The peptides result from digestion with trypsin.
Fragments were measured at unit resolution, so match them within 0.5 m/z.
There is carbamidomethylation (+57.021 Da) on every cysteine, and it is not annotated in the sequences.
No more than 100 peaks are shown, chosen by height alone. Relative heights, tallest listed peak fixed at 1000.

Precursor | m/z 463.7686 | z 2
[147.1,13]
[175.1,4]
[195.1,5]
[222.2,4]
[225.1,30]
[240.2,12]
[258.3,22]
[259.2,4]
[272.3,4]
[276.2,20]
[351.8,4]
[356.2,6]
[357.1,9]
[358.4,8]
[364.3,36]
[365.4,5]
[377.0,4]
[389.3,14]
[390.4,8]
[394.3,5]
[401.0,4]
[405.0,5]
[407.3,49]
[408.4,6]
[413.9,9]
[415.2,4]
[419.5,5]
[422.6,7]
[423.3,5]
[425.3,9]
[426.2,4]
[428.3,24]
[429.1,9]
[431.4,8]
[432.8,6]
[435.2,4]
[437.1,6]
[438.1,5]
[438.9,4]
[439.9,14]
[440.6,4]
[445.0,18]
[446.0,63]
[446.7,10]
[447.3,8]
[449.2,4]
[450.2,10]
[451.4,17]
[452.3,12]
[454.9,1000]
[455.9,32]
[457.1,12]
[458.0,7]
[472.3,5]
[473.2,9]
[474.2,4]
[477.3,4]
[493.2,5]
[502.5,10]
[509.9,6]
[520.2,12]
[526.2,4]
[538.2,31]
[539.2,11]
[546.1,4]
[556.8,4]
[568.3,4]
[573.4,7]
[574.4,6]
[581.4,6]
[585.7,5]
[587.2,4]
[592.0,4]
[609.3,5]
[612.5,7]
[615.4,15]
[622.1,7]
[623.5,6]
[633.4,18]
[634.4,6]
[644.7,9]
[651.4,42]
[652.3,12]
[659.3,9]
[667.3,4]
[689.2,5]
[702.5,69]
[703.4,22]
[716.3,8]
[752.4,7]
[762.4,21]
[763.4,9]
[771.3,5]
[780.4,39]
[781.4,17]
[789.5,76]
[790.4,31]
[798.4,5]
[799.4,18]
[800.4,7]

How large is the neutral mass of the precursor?
925.523 Da, the result of (m/z minus 1.00728) times 2.

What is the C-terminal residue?
K, lysine.

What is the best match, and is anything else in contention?
HSSIIIEK (prob. 0.99)

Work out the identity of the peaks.
454.9 prec-H2O²⁺ | 789.5 y7 | 702.5 y6 | 407.3 b4-H2O | 651.4 b6 | 780.4 b7 | 790.4 y7 13C | 538.2 b5 | 225.1 b2 | 258.3 y2-H2O | 703.4 y6 13C | 762.4 b7-H2O | 781.4 b7 13C | 652.3 b6 13C | 539.2 b5 13C | 763.4 b7-H2O 13C | 408.4 b4-H2O 13C

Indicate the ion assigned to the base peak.
Peak at m/z 454.9, assigned prec-H2O²⁺: the whole peptide after loss of water.

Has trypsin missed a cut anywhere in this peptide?
No.